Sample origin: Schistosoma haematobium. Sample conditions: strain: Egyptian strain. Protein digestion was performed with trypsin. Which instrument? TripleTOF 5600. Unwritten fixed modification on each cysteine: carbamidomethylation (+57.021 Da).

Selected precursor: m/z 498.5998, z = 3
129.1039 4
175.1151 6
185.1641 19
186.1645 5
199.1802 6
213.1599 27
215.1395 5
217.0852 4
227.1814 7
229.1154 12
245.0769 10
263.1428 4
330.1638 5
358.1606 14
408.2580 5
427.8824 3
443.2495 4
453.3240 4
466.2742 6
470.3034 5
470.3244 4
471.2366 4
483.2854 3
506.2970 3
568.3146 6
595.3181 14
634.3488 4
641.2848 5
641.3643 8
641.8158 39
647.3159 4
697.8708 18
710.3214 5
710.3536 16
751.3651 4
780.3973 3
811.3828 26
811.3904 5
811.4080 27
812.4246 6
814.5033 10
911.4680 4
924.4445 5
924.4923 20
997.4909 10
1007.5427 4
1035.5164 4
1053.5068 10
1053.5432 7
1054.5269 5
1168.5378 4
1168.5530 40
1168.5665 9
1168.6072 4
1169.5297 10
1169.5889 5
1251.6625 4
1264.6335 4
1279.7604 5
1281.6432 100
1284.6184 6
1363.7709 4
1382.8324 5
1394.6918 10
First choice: VLIDELTDEYKR (confident, 99%)
Chemical formula: C66H108N16O23; Precursor mass error: +0.2 ppm; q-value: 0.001; Residues the ladder does not order: Y10-R12
Fragment ions:
a2	185.16
b2	213.16
internal LT	215.14
internal DE	245.08
internal LTD	330.16
internal IDE	358.16
y10(3+)	427.88
y3	466.27
y4	595.32
y11(2+)	697.87
y5	710.35
y6	811.39
y7	924.49
y8-H2O	1035.52
y8	1053.51
y9	1168.55
y10	1281.64
y11	1394.69